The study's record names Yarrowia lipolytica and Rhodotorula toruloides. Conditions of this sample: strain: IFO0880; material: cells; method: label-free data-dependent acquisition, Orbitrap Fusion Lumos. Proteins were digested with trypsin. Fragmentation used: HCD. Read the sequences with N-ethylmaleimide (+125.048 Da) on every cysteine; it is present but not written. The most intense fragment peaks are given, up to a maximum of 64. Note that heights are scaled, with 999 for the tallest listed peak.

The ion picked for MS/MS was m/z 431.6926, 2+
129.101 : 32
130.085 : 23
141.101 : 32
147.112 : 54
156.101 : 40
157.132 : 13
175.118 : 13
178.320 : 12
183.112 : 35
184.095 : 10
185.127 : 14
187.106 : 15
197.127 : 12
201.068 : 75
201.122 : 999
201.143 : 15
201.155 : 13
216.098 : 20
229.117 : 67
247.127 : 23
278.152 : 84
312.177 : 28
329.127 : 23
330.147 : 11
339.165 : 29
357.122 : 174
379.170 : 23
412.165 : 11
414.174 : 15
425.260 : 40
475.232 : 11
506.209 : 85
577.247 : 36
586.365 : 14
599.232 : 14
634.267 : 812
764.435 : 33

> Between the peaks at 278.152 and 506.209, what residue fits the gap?
That is a gap of 228.057, so it matches cysteine (C) with N-ethylmaleimide (residue mass 228.057).

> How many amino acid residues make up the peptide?
Length: 7 residues.

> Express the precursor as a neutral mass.
861.371 Da, found by subtracting 1.00728 from the m/z and multiplying the difference by 2.

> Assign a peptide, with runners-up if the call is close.
DIGACMK
Estimated probability: 99%

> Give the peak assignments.
y_1 +K = 147.112; y_2 +M = 278.152; y_3 +C = 506.209; y_4 +A = 577.247; y_5 +G = 634.267; b_2 +DI = 229.117; y_1-H2O = 129.101; y_1-NH3 = 130.085; b_4-H2O = 339.165; a_2 = 201.122; internal GAC = 357.122

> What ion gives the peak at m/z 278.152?
m/z 278.152 is due to y_2, that is, the last 2 residues (MK), charge 1+.

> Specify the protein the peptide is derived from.
serine--tRNA ligase (RHTO0S_05e07316g, A0A061B197, Rhodotorula toruloides), residues 63 to 69; the same sequence is also encoded elsewhere (other genes: 1).

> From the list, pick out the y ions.
y1, y2, y3, y4 and y5.